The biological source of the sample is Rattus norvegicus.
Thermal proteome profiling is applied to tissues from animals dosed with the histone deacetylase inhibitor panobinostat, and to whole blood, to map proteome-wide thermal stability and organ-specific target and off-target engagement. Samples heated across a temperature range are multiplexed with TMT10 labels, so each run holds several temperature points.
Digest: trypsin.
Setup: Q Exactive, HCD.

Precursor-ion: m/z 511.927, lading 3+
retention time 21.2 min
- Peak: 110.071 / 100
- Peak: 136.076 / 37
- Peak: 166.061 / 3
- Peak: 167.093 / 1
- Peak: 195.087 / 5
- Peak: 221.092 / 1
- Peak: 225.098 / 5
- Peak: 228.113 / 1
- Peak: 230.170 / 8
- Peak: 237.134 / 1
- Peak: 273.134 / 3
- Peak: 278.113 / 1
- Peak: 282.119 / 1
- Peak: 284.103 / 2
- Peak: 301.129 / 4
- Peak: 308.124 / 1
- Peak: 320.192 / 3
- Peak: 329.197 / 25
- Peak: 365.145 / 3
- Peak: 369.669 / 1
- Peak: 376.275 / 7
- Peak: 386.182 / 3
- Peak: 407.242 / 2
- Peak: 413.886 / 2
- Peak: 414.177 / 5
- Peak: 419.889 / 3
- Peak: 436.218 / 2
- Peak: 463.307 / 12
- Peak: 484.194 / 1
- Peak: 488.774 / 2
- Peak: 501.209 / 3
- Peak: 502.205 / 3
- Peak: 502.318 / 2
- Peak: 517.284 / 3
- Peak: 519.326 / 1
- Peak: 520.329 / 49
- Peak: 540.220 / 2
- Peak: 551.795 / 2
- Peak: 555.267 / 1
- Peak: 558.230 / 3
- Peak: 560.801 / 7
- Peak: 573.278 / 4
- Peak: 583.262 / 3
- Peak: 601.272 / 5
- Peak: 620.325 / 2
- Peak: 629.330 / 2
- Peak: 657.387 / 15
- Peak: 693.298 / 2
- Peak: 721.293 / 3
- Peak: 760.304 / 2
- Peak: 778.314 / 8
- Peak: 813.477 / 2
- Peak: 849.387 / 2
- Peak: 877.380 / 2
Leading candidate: (ac)-AYHSGYGVHGSK(tmt)
Confidence: near certain, 99%
Molecular formula: C66[13C]4H101N18[15N]O20
Calculated monoisotopic mass: 1532.7575 Da
Intensity explained: 92%
Residues the ladder does not order: A1-Y2
Assignments:
| m/z | ion |
|---|---|
| 110.071 | imm(H) |
| 136.076 | imm(Y) |
| 167.093 | int HG-CO |
| 195.087 | int HG |
| 221.092 | int GY |
| 225.098 | int HS |
| 230.170 | tag ion |
| 237.134 | int VH |
| 273.134 | int YH-CO |
| 278.113 | int GYG |
| 282.119 | int HSG |
| 301.129 | int YH |
| 308.124 | int SGY |
| 320.192 | y4-H2O 2+ |
| 329.197 | y4 2+ |
| 365.145 | int SGYG |
| 376.275 | y1 |
| 386.182 | a3 |
| 407.242 | y6 2+ |
| 414.177 | b3 |
| 419.889 | y10 3+ |
| 463.307 | y2 |
| 488.774 | y7 2+ |
| 501.209 | b4 |
| 502.318 | y3-H2O |
| 517.284 | y8 2+ |
| 520.329 | y3 |
| 540.220 | b5-H2O |
| 551.795 | y9-H2O 2+ |
| 558.230 | b5 |
| 560.801 | y9 2+ |
| 620.325 | y10-H2O 2+ |
| 629.330 | y10 2+ |
| 657.387 | y4 |
| 693.298 | a6 |
| 721.293 | b6 |
| 760.304 | b7-H2O |
| 778.314 | b7 |
| 813.477 | y6 |
| 849.387 | a8 |
| 877.380 | b8 |